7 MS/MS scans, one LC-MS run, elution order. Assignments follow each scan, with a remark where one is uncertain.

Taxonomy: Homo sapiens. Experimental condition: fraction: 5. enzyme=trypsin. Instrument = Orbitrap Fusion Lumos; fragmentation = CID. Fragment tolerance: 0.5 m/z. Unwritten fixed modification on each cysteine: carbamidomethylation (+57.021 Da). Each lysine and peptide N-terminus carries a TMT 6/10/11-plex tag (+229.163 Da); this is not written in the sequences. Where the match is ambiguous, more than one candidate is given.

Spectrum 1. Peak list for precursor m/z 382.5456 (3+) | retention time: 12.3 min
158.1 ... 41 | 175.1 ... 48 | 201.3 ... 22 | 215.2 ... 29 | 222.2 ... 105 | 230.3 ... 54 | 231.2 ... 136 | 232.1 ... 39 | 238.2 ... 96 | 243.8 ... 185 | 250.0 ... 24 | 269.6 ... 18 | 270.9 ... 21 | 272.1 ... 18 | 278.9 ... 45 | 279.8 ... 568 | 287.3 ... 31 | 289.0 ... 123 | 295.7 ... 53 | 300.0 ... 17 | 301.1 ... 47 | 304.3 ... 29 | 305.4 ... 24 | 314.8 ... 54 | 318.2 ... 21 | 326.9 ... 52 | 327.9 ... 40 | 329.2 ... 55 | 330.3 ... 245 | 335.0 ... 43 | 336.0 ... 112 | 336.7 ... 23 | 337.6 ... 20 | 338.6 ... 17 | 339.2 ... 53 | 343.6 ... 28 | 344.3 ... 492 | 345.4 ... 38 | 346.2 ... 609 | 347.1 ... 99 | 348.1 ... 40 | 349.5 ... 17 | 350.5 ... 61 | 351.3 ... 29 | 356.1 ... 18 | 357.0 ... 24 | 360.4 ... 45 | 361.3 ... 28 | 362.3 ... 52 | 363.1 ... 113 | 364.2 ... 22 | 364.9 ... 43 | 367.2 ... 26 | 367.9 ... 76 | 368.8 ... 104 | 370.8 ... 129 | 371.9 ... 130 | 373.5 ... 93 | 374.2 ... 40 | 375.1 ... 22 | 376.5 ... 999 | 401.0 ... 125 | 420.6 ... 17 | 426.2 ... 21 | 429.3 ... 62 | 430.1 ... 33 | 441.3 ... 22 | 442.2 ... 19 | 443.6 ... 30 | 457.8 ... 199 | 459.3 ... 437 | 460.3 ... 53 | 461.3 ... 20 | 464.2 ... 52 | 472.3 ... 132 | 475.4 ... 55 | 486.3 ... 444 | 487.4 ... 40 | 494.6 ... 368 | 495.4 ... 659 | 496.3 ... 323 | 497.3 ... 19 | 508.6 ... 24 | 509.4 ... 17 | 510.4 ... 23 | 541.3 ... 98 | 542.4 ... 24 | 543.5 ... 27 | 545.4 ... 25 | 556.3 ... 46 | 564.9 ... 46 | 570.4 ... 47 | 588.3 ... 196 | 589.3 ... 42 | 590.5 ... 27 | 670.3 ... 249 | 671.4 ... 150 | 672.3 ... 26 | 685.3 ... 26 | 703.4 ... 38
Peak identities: y1 +R = 175.1; y3 +GG = 289.0; y4 +G = 346.2; y5 +L = 459.3; y6 +E = 588.3; y7 +D = 703.4; b2^2+ +GR = 222.2; b3^2+ +D = 279.8; b4^2+ +E = 344.3; b5^2+ +L = 401.0; b7^2+ +GG = 457.8; b8^2+ +G = 486.3; b3-17 = 541.3; prec-18^3+ = 376.5; y5 M+1 = 460.3; b3-17 M+1 = 542.4; y6 M+1 = 589.3
What it could be:
1. GRDELGGGR	near certain
Formula: C43[13C]4H81N16[15N]O16
Theoretical neutral mass: 1144.6152 Da
Stretches of unproven order: G1-R2

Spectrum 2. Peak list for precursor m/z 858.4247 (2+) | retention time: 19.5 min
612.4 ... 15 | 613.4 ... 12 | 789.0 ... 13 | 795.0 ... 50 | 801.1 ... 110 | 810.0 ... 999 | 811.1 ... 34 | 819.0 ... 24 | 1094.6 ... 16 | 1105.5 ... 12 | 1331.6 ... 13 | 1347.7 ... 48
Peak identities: b3 +RPE = 612.4
What it could be:
1. RPEGPGAQAPSS(+79.97)PR	toss-up
2. RPEGPGAQAPS(+79.97)SPR	long shot

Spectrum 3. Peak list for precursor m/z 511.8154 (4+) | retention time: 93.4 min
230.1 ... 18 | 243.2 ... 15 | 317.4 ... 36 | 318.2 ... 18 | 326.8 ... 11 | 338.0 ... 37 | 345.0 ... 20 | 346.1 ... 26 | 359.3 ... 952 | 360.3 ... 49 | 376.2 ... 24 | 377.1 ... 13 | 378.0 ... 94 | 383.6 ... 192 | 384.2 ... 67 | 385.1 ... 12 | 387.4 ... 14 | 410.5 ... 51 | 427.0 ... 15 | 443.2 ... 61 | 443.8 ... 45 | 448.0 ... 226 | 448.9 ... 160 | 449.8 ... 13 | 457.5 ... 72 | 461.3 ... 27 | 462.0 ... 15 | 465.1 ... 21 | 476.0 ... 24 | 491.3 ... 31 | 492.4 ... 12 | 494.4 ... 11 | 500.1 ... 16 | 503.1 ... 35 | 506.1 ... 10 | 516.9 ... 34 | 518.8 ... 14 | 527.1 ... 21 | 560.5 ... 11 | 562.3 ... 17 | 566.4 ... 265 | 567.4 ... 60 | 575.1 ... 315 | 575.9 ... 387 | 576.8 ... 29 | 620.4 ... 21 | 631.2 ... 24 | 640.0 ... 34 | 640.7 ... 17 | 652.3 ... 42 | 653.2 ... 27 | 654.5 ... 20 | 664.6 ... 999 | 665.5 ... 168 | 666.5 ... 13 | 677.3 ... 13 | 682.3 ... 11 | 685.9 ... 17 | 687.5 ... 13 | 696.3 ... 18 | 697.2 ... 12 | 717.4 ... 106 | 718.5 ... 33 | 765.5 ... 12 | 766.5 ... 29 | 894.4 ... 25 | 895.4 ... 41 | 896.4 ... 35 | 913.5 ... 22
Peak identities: y1 +K = 376.2; y3 +ED = 620.4; y4 +P = 717.4; y6 +PV = 913.5; b6^2+ = 566.4; b8^2+ +PV = 664.6; y4^2+ or y1-17 = 359.3; y4 M+1 = 718.5
What it could be:
1. FNALKVPVPEDK	near certain
Formula: C87[13C]12H161N18[15N]3O24
Theoretical neutral mass: 2043.2337 Da
Stretches of unproven order: F1-V6, P7-V8, E10-D11

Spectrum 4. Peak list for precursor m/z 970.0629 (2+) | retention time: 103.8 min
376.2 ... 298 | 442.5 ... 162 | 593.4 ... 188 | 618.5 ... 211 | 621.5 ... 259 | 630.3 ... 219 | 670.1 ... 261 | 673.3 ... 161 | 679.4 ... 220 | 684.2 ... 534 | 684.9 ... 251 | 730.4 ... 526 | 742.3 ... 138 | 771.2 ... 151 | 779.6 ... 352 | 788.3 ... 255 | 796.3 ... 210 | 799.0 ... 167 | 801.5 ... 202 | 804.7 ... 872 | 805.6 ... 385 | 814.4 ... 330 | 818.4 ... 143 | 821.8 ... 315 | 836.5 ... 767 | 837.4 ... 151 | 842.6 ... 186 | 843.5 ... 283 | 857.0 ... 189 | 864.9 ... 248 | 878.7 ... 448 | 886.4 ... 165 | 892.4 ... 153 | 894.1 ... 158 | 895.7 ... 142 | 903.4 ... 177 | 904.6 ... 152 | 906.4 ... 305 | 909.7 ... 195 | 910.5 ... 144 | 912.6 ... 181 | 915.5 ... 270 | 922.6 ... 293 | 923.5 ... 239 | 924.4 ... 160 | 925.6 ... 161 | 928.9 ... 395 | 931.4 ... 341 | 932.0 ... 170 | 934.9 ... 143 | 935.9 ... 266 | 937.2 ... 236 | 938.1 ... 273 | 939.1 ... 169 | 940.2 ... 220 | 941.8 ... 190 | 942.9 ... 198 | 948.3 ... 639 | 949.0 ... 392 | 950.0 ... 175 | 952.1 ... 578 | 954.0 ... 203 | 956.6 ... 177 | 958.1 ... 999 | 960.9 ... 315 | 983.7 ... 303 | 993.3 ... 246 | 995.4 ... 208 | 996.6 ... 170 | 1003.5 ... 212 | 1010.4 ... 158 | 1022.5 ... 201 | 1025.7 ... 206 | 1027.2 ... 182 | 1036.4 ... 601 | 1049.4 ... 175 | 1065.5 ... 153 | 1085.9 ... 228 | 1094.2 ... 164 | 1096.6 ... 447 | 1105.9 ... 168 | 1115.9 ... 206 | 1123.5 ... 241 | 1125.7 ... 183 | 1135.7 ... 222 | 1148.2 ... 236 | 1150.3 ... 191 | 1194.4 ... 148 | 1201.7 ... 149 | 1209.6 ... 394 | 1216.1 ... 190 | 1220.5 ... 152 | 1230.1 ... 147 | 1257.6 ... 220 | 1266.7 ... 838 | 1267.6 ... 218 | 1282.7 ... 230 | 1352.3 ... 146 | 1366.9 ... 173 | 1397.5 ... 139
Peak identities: y1 +K = 376.2; y3 +CG = 593.4; y4 +H = 730.4; y5 +L = 843.5; y6 +L = 956.6; y12^2+ = 799.0; b6 = 912.6; b7 +A = 983.7; b8 +L = 1096.6; b9 +L = 1209.6; prec-18^2+ = 960.9
What it could be:
1. IAQLQEALLHCGK	near certain
Formula: C80[13C]8H149N21[15N]2O23S
Theoretical neutral mass: 1938.1126 Da
Stretches of unproven order: A2-E6, C11-G12

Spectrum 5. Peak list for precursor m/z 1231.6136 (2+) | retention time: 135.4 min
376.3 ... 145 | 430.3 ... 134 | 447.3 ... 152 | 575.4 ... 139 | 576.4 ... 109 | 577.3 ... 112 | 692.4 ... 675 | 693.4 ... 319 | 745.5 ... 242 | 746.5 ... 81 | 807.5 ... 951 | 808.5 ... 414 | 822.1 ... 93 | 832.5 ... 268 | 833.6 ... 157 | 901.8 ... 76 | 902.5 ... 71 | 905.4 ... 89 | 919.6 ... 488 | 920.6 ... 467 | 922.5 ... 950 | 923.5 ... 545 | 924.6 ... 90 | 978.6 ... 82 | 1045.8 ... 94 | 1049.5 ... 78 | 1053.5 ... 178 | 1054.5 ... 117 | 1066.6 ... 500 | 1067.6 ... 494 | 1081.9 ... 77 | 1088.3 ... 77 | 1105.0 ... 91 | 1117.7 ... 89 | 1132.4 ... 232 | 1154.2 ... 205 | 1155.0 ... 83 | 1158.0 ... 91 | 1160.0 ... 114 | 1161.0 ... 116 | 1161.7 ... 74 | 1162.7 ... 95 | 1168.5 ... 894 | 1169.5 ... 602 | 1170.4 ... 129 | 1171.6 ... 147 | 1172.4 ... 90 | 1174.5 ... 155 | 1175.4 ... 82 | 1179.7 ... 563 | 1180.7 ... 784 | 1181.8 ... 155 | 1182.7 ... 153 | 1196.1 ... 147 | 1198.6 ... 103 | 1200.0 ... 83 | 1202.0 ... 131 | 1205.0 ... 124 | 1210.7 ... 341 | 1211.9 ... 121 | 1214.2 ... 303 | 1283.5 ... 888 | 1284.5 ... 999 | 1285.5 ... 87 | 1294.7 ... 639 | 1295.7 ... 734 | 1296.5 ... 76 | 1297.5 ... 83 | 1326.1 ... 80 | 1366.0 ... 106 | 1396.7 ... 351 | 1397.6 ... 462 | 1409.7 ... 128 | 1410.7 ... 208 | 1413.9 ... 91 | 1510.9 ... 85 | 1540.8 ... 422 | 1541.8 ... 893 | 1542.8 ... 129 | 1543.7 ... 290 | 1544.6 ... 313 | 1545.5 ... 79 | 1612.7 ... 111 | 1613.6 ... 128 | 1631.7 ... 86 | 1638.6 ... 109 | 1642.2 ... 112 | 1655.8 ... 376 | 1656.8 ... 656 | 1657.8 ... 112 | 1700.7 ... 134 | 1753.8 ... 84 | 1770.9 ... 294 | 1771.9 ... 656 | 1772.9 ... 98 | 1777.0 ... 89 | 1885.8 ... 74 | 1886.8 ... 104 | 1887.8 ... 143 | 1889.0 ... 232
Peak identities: y1 +K = 376.3; y2 +A = 447.3; y3 +Q = 575.4; y5 +GI = 745.5; y6 +S = 832.5; y7 +S = 919.6; y8 +F = 1066.6; y9 +I = 1179.7; y10 +D = 1294.7; y11 +D = 1409.7; y12 +M = 1540.8; y13 +D = 1655.8; y14 +D = 1770.9; y15 +D = 1885.8; b2 +SI = 430.3; b3 +F = 577.3; b4 +D = 692.4; b5 +D = 807.5; b6 +D = 922.5; b7 +M = 1053.5; b8 +D = 1168.5; b9 +D = 1283.5; b10 +I = 1396.7; b11 +F = 1543.7; b15 = 1887.8; y7-17 = 902.5; y8-17 = 1049.5; y9-18 = 1161.7; y14-17 = 1753.8; b12-18 = 1612.7; b4 M+1 = 693.4; y5 M+1 = 746.5; b5 M+1 = 808.5; y6 M+1 = 833.6; b6 M+1 = 923.5; b7 M+1 = 1054.5; b8 M+1 = 1169.5; b11 M+1 = 1544.6; y15 M+1 = 1886.8
What it could be:
1. SIFDDDMDDIFSSGIQAK	near certain
Formula: C102[13C]8H170N22[15N]2O37S
Theoretical neutral mass: 2461.2089 Da
Stretches of unproven order: S1-I2, G14-I15

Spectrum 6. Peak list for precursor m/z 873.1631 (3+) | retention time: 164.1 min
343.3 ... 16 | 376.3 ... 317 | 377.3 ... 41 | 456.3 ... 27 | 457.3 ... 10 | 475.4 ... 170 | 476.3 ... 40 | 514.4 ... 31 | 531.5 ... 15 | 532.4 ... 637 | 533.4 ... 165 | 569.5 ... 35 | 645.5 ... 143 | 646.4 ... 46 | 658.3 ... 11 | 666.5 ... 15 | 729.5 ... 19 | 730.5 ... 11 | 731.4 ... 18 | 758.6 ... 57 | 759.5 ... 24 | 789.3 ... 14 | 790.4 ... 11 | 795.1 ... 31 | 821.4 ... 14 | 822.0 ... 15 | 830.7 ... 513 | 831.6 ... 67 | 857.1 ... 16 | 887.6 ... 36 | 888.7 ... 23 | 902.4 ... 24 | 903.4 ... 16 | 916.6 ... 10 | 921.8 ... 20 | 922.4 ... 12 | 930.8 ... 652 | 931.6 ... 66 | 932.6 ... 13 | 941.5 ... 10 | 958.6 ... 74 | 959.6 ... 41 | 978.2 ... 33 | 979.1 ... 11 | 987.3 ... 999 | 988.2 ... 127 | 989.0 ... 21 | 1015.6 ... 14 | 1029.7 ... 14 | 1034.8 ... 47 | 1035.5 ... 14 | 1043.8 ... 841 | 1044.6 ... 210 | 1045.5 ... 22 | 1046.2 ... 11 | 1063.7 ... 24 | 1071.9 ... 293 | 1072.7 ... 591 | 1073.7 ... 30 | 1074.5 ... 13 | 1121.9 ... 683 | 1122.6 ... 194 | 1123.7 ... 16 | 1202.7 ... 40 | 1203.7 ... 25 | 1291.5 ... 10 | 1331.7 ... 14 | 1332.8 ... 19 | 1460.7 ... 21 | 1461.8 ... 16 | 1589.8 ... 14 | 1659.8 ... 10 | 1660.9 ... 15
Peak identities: y1 +K = 376.3; y2 +V = 475.4; y3 +G = 532.4; y4 +L = 645.5; y5 +L = 758.6; b2 +IL = 456.3; b3 +L = 569.5; b9 = 1202.7; b10 +E = 1331.7; b11 +E = 1460.7; b12^2+ +Q = 795.1; b15^2+ +AAE = 930.8; b16^2+ +L = 987.3; b17^2+ +L = 1043.8; b19^2+ +GV = 1121.9; y3-18 = 514.4; b16-18^2+ = 978.2; b17-18^2+ = 1034.8; y13^2+ or b13^2+ = 830.7; y1 M+1 = 377.3; b2 M+1 = 457.3; y2 M+1 = 476.3; y3 M+1 = 533.4; y4 M+1 = 646.4; y5 M+1 = 759.5; b9 M+1 = 1203.7; b11 M+1 = 1461.8
What it could be:
1. ILLCTGAIMEEQAAELLGVK	near certain
Formula: C110[13C]8H203N25[15N]2O34S2
Theoretical neutral mass: 2616.4636 Da
Stretches of unproven order: I1-L2, C4-M9, A13-E15

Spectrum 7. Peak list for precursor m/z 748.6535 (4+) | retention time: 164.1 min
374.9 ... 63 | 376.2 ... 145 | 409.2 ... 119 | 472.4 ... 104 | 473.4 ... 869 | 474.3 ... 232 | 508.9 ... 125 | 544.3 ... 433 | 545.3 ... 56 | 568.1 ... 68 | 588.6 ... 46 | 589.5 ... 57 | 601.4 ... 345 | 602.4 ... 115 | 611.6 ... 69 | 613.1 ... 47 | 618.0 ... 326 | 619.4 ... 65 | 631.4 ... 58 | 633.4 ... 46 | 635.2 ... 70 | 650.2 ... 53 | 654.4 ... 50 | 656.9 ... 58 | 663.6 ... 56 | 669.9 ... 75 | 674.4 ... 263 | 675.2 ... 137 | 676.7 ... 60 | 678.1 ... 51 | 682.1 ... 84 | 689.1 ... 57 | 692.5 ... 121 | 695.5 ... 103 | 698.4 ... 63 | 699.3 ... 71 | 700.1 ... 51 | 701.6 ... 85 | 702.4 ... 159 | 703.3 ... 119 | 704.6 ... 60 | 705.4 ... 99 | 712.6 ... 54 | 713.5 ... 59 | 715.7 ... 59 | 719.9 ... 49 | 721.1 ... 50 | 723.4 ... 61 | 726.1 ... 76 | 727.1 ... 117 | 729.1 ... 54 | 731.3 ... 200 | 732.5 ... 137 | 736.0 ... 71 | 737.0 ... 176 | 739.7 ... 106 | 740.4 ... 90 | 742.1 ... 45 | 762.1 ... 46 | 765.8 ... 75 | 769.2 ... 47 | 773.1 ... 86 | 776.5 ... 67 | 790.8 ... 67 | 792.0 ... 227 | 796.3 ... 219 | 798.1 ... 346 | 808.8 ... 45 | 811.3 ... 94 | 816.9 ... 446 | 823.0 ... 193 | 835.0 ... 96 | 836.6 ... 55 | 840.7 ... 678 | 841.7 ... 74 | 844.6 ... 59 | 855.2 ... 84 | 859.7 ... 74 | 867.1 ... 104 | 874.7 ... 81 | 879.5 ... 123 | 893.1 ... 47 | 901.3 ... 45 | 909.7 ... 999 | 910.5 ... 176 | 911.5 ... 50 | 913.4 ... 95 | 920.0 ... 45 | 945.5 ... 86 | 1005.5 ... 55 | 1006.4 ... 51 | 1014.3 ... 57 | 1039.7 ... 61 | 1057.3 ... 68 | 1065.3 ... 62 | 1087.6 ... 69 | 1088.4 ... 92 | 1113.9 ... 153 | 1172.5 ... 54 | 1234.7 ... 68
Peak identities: y1 +K = 376.2; y2 +P = 473.4; y3 +A = 544.3; y4 +G = 601.4; y11^2+ = 701.6; y13^2+ +NE = 823.0; y14^2+ +L = 879.5; b2 +EL = 472.4; b7 = 945.5; b9 +AA = 1087.6; b10 +F = 1234.7; b10^2+ = 618.0; b13^2+ +LNE = 796.3; b15^2+ +NL = 909.7; b12^2+ or y5-17 = 731.3; y2 M+1 = 474.3; y3 M+1 = 545.3; y4 M+1 = 602.4
What it could be:
1. ELAAEMAAAFLNENLPESIFGAPK	near certain
Formula: C130[13C]8H217N29[15N]2O40S
Theoretical neutral mass: 2990.5829 Da
Stretches of unproven order: E1-L2, A3-A7, N12-E13, N14-L15, P16-F20